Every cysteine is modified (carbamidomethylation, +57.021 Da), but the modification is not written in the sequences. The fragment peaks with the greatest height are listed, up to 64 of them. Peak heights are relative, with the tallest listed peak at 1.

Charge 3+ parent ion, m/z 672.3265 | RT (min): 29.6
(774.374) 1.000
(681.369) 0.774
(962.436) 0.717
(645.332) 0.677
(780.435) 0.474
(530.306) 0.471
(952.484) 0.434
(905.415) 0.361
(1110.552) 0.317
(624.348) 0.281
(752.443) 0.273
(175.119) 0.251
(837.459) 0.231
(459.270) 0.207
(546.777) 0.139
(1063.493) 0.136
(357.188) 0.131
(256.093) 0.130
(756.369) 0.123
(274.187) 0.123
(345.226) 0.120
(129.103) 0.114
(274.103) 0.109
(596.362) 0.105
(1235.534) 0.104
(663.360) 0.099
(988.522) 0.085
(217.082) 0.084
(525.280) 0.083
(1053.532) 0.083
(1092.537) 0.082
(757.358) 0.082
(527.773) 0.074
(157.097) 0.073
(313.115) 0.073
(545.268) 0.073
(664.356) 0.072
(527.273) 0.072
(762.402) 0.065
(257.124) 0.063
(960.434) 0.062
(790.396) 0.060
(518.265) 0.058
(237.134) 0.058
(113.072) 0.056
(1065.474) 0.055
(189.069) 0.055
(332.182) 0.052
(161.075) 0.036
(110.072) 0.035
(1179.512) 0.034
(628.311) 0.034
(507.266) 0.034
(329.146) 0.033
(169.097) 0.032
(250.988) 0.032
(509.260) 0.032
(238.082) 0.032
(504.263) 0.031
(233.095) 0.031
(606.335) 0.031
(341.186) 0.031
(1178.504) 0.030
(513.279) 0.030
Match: (ac)-SARPAVGVGDTGMEDANAVR 0.99
Chemical formula: C81H135N27O31S; Precursor mass error: +1.9 ppm; Cleavages seen: 16 of 19; From protein: Sialic acid-binding Ig-like lectin 12 (SIGLEC12, Q96PQ1); Residues: 509-528; Protein's organism: Homo sapiens; Order not shown by the fragments: S1-R3, P4-A5
Assigned peaks:
y1: 175.119
y2: 274.187
y3: 345.226
y4: 459.270
y5: 530.306
y6: 645.332
y7: 774.374
y8: 905.415
y9: 962.436
y10: 1063.493
y11: 1178.504
y12: 1235.534
b3: 357.188
b5: 525.280
b6: 624.348
b7: 681.369
b7 2+: 341.186
b8: 780.435
b9: 837.459
b10: 952.484
b11: 1053.532
b11 2+: 527.273
b12: 1110.552
y5-NH3: 513.279
y6-NH3: 628.311
y7-H2O: 756.369
b5-H2O: 507.266
b6-H2O: 606.335
b7-H2O: 663.360
b7-H2O 2+: 332.182
b11-H2O 2+: 518.265
b12-H2O: 1092.537
b12-H2O 2+: 546.777
a8: 752.443
VG-CO internal: 129.103
VG internal: 157.097
GM-CO internal: 161.075
PA internal: 169.097
GM internal: 189.069
DT internal: 217.082
GDT-H2O internal: 256.093
ANA internal: 257.124
GDT internal: 274.103
GVGD internal: 329.146
b11 2+ 13C: 527.773
y11 13C: 1179.512

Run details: Taxon: Homo sapiens. Peptides were produced with trypsin as the protease. Precursor fragmentation: HCD.